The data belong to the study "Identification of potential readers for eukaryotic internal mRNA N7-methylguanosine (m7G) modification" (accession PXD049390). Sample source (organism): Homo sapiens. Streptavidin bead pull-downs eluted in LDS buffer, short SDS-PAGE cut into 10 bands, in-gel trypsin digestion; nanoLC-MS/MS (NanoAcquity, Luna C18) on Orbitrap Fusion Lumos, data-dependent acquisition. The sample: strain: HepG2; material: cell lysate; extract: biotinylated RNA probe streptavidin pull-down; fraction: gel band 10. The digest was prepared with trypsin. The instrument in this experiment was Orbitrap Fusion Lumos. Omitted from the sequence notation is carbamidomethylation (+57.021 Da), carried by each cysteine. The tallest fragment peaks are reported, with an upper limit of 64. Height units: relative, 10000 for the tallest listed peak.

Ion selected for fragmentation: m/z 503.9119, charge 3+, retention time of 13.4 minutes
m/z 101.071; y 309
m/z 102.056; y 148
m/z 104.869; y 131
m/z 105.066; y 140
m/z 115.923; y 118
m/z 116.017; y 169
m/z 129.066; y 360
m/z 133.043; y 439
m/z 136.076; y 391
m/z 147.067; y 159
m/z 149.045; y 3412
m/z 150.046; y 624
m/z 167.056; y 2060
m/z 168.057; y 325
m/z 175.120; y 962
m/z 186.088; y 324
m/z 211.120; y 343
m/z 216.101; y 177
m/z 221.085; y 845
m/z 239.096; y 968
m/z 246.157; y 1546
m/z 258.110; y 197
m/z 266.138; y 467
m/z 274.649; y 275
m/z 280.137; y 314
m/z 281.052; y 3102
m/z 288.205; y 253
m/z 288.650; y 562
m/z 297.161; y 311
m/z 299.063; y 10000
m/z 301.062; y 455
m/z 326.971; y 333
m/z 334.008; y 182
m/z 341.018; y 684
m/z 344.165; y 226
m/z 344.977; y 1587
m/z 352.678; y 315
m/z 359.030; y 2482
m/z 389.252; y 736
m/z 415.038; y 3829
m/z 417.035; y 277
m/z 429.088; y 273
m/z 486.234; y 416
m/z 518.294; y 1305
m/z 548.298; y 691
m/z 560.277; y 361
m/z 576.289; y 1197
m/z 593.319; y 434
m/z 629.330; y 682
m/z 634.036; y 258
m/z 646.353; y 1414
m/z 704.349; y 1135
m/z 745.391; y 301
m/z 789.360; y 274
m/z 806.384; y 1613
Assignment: ARYNAQCQETIR
Confidence: very strong
Could also be: n/a
Bond coverage: 7 of 11; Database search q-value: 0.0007; Protein: Midkine (MDK, P21741); Protein positions: 110-121; Stretches of unproven order: A1-A5
Assigned peaks: y1 175.120 | y2 288.205 | y3 389.252 | y4 518.294 | y5 646.353 | y6 806.384 | b5 576.289 | b5(2+) 288.650 | b6 704.349 | b6(2+) 352.678 | y5-17 629.330 | y6-17 789.360 | b2-17 211.120 | b5-17(2+) 280.137 | b6-17(2+) 344.165 | a5 548.298 | Q immonium 101.071 | E immonium 102.056 | C(cam) immonium 133.043 | Y immonium 136.076